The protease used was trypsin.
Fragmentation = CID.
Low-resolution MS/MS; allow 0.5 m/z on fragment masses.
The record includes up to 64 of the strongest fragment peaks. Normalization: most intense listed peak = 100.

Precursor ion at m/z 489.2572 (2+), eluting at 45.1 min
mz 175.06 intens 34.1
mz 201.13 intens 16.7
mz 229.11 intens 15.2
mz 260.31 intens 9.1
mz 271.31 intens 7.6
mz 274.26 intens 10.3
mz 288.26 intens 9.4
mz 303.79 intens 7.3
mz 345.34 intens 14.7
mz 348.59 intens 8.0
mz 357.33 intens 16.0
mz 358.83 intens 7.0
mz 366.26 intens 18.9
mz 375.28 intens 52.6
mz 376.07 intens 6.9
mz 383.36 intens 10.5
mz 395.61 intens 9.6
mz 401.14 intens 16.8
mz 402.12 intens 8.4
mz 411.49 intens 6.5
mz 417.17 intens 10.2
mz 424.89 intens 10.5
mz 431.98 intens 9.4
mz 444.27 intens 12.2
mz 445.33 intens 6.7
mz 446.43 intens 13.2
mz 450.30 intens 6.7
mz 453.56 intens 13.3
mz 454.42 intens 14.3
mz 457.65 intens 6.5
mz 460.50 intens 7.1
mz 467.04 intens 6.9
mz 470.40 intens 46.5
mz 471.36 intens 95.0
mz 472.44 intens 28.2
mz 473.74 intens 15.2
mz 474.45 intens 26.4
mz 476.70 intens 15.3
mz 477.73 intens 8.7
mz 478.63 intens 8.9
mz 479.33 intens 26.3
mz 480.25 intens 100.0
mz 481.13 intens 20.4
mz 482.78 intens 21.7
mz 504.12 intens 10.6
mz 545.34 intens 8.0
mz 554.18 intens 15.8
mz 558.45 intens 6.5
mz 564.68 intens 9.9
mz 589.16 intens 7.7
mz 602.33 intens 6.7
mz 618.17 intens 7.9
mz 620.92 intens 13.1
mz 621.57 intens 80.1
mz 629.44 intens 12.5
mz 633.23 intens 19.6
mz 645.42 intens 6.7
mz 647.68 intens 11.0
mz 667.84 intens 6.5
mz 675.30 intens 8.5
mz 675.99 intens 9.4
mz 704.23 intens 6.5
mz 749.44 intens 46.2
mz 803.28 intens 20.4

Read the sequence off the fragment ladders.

The neutral mass is 976.500 Da for the 2+ precursor at m/z 489.2572.

y series read C-terminus first; origin at water plus a proton (19.018):
y1 175.06: +156.04 = R
y2 274.26: +99.20 = V
y3 345.34: +71.08 = A
y4 474.45: +129.11 = E
y5 621.57: +147.12 = F
y6 749.44: +127.87 = K/Q
Delta mass, final y ion to intact peptide (MH+): 228.07 = a gap consistent with D + L/I, or E + V, or M + P, or N + N

The b-ion series, read from the N-terminus, with a start of 1.007 (one proton):
b2 229.11: +228.10 = a gap consistent with D + L/I, or E + V, or M + P, or N + N
b3 357.33: +128.22 = K/Q
b4 504.12: +146.79 = F
b5 633.23: +129.11 = E
b6 704.23: +71.00 = A
b7 803.28: +99.05 = V
The last b ion falls 156.22 short of MH+ minus water, which corresponds to R

That gives {228.10}(K/Q)FEAVR; these steps do not settle the rest.

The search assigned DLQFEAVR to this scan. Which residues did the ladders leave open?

Gap 228.10 -> DL (228.111)
The whole peptide comes to 976.498 Da, against 976.500 measured.

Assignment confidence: 99%
Peak identities: y1 (175.06) | y2 (274.26) | y3 (345.34) | y4 (474.45) | y5 (621.57) | y6 (749.44) | y6²⁺ (375.28) | y7²⁺ (431.98) | b2 (229.11) | b3 (357.33) | b4 (504.12) | b5 (633.23) | b6 (704.23) | b7 (803.28) | a2 (201.13) | precursor-H2O²⁺ (480.25)